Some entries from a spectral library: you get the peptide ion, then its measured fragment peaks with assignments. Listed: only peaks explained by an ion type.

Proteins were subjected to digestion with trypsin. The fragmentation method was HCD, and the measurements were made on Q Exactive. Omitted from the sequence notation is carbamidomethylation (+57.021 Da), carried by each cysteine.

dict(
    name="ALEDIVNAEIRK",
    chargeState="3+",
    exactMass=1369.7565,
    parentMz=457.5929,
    mz=[157.133, 730.420, 829.487, 245.076, 201.123, 185.129, 616.377, 358.161, 416.296, 713.396, 227.066, 545.340, 102.055, 812.460, 185.164, 129.102, 229.117, 415.249, 215.139, 147.113, 214.118, 340.151, 365.714, 217.082, 942.567, 303.213, 213.159, 1057.591, 243.133, 585.308, 186.087, 429.194, 471.787, 315.130, 158.092, 712.411],
    ab=[999, 618, 379, 364, 265, 263, 224, 223, 220, 157, 132, 123, 102, 96, 93, 85, 85, 83, 81, 73, 56, 54, 54, 51, 51, 50, 44, 39, 39, 36, 32, 31, 31, 31, 27, 23],
    label=["a2", "y6", "y7", "internal-ED", "internal-DI-CO", "b2", "y5", "internal-LED", "y3", "y6-NH3", "internal-ED-H2O", "y4", "imm(E)", "y7-NH3", "internal-IV-CO", "y1-H2O", "internal-DI", "y7^2", "internal-LE-CO", "y1", "internal-VN", "internal-LED-H2O", "y6^2", "internal-ED-CO", "y8", "y2", "internal-IV", "y9", "internal-LE", "y10-NH3^2", "internal-NA", "b4", "y8^2", "internal-NAE", "internal-NA-CO", "y6-H2O"]
)
Reliability: 0.99